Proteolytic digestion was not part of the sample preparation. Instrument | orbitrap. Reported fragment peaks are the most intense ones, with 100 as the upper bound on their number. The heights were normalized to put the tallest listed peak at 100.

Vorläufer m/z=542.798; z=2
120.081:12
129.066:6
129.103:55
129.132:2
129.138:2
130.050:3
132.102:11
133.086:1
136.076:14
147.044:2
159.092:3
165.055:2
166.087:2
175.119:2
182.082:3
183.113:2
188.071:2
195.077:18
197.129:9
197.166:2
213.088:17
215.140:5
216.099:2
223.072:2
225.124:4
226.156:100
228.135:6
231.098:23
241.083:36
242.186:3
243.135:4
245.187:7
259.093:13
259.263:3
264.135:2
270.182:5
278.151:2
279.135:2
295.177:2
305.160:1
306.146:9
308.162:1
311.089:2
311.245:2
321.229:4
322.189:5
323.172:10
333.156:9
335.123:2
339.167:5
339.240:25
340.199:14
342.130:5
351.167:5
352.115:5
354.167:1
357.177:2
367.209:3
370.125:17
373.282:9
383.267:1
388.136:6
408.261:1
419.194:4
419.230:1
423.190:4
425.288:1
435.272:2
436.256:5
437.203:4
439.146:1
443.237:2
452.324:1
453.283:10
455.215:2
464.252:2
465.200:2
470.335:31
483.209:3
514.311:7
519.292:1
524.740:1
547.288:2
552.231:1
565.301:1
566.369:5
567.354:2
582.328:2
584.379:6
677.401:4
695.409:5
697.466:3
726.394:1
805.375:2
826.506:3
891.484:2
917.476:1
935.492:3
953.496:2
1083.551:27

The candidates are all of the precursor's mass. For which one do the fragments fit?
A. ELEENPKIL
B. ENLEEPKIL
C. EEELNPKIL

C, namely EEELNPKIL. Matched b and y ions: 7 for A, 6 for B and 10 for C.

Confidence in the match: 99%
Matched peaks: 132.102 -> y1; 231.098 -> a2; 241.083 -> b2-18; 245.187 -> y2; 259.093 -> b2; 339.167 -> int(ELN-18); 339.240 -> int(PKI); 340.199 -> int(NPK); 357.177 -> int(ELN); 370.125 -> b3-18; 373.282 -> y3; 388.136 -> b3; 452.324 -> y4-18; 453.283 -> int(LNPK); 470.335 -> y4; 483.209 -> b4-18; 567.354 -> y5-17; 584.379 -> y5; 697.466 -> y6; 826.506 -> y7; 935.492 -> b8-18; 953.496 -> b8